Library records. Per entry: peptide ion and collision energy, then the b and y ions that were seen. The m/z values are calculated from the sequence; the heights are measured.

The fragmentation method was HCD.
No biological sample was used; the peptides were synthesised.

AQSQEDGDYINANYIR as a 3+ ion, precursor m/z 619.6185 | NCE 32
750.389 : 1.00 = y6, 175.119 : 0.43 = y1, 636.346 : 0.31 = y5
565.309 : 0.24 = y4, 200.103 : 0.22 = b2, 994.375 : 0.18 = b9
831.312 : 0.18 = b8, 863.473 : 0.12 = y7, 451.266 : 0.11 = y3
415.194 : 0.07 = b4, 544.236 : 0.06 = b5, 287.135 : 0.05 = b3
1026.537 : 0.05 = y8, 288.203 : 0.05 = y2, 659.263 : 0.04 = b6
1198.585 : 0.03 = y10, 318.677 : 0.02 = y5²⁺, 1107.459 : 0.02 = b10
1313.612 : 0.01 = y11, 1141.564 : 0.01 = y9, 716.285 : 0.01 = b7
432.240 : 0.01 = y7²⁺, 1442.655 : 0.01 = y12

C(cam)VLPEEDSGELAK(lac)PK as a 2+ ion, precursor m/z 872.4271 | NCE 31
1371.664 : 1.00 = y12, 686.336 : 0.70 = y12²⁺, 244.166 : 0.65 = y2
742.878 : 0.34 = y13²⁺, 147.113 : 0.30 = y1, 1016.526 : 0.24 = y9
444.282 : 0.21 = y3, 515.319 : 0.20 = y4, 901.499 : 0.19 = y8
1145.568 : 0.15 = y10, 1484.748 : 0.13 = y13, 628.403 : 0.11 = y5
814.467 : 0.10 = y7, 1274.611 : 0.10 = y11, 987.409 : 0.03 = b9
757.445 : 0.02 = y6, 470.243 : 0.02 = b4, 1116.451 : 0.01 = b10
1300.573 : 0.01 = b12

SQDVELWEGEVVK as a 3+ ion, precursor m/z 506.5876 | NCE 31
531.314 : 1.00 = y5, 660.356 : 0.87 = y6, 147.113 : 0.62 = y1
331.125 : 0.53 = b3, 216.098 : 0.53 = b2, 846.436 : 0.38 = y7
173.128 : 0.36 = y3²⁺, 246.181 : 0.36 = y2, 430.193 : 0.35 = b4
559.236 : 0.31 = b5, 345.250 : 0.27 = y3, 672.320 : 0.20 = b6
858.399 : 0.09 = b7, 474.292 : 0.07 = y4, 1173.506 : 0.03 = b10
959.520 : 0.02 = y8, 1088.562 : 0.01 = y9, 987.442 : 0.01 = b8